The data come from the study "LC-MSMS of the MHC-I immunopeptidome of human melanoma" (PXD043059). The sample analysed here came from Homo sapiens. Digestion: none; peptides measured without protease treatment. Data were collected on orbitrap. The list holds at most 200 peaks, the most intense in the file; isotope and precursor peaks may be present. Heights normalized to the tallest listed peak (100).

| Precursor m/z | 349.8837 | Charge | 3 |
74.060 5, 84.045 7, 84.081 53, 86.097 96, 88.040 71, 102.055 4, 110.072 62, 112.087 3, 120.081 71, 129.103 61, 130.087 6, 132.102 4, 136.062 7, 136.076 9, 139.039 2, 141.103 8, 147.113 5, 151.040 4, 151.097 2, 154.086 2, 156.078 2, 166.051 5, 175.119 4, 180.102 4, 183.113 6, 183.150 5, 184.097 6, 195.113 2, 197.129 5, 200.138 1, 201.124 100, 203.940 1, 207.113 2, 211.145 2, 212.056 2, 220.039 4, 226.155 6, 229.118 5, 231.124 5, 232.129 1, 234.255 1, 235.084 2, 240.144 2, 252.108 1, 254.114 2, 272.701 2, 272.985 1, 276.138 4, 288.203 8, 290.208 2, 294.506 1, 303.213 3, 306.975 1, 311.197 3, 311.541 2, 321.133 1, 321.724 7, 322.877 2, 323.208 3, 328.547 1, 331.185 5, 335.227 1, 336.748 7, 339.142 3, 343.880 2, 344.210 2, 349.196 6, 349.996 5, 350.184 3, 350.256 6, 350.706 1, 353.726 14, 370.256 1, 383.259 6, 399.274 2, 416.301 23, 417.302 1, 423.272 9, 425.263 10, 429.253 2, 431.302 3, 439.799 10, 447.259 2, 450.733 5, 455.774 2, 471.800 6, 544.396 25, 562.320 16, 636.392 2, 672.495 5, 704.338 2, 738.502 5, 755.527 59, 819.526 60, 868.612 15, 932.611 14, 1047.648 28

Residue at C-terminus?
Residue: leucine or isoleucine (L/I).

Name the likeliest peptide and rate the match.
DLM[+15.9949]KKKRI, probability 0.99

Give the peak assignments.
84.081 (imm(K-NH3)), 86.097 (imm(L/I)), 88.040 (a_1), 112.087 (imm(R-NH3)), 132.102 (y_1), 200.138 (y_3-NH3(2+)), 201.124 (a_2), 229.118 (b_2), 272.701 (y_4(2+)), 276.138 (internal M[+15.9949]K), 288.203 (y_2), 311.541 (y_7(3+)), 336.748 (y_5(2+)), 343.880 (parent-H2O(3+)), 344.210 (parent-NH3(3+)), 399.274 (y_3-NH3), 416.301 (y_3), 417.302 (y_3 M+1), 544.396 (y_4), 672.495 (y_5), 755.527 (y_6-CH4SO), 819.526 (y_6), 868.612 (y_7-CH4SO), 932.611 (y_7)